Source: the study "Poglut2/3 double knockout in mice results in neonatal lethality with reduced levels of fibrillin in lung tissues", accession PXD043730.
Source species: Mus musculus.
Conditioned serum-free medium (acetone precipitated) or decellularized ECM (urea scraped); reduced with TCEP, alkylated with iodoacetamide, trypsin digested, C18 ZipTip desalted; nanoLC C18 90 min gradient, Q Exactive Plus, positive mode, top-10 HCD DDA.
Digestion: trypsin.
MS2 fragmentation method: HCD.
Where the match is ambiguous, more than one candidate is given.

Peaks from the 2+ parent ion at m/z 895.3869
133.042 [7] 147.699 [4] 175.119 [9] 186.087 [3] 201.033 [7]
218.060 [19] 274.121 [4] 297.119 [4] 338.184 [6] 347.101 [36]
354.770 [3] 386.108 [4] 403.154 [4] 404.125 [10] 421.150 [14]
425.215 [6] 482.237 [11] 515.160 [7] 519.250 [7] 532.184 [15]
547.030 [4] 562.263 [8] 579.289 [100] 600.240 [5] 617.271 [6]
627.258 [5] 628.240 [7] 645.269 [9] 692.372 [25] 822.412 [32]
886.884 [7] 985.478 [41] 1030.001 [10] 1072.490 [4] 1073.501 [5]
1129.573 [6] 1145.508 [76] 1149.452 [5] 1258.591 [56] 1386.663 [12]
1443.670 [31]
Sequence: not identified
Precursor neutral mass: 1788.759 Da